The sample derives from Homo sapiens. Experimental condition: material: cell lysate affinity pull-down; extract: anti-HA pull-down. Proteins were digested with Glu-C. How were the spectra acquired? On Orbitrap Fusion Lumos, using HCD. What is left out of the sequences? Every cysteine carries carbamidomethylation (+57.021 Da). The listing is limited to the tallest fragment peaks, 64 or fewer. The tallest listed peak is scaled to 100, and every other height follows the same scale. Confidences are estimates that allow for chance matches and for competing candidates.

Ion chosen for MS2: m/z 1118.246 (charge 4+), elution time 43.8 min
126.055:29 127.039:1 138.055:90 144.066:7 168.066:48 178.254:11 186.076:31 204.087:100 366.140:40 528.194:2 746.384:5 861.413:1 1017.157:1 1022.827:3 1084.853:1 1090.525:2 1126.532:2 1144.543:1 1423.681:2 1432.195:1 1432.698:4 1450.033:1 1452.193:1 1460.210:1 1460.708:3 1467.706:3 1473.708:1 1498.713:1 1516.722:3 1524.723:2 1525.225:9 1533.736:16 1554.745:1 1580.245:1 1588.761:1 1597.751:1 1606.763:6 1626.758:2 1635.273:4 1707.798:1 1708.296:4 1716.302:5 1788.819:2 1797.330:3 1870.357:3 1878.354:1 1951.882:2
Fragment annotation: no ion series assigned
Candidate: no peptide assigned
Observed mass: 4468.955 Da